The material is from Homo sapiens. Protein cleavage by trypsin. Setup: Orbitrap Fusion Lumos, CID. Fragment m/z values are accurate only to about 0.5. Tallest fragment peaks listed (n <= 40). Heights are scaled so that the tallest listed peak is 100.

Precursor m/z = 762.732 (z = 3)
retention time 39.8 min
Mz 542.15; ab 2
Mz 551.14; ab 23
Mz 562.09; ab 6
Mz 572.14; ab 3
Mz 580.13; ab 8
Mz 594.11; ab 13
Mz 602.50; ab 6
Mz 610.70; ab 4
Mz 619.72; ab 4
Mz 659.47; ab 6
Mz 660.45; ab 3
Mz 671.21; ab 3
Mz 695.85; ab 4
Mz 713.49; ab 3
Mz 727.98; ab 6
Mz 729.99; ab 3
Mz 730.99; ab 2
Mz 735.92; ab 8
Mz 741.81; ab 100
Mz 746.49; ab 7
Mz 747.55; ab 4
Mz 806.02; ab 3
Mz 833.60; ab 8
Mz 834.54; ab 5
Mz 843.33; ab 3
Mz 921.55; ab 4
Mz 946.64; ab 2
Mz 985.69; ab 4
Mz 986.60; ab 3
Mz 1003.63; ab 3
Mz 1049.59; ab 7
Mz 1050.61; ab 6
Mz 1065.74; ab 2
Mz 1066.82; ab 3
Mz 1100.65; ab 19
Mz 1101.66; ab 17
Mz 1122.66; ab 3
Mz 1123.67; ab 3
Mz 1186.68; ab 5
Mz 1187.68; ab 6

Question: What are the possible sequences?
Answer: (tmt)-SEGLSM(ox)AQHPGLSSGPEK(tmt)
ID confidence: 99%

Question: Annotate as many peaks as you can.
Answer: 602.50 [y3], 659.47 [y4], 746.49 [y5], 833.60 [y6], 946.64 [y7], 1003.63 [y8], 1100.65 [y9], 551.14 [y9^2+], 921.55 [b7], 1049.59 [b8], 1186.68 [b9], 594.11 [b9^2+], 660.45 [y4 M+1], 747.55 [y5 M+1], 834.54 [y6 M+1]

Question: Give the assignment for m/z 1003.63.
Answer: The peak at m/z 1003.63 is y8: the last 8 residues (GLSSGPEK), charge 1+.

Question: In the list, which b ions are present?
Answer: b7, b8 and b9.

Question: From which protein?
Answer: rRNA methyltransferase 1, mitochondrial (MRM1, Q6IN84), residues 330 to 347.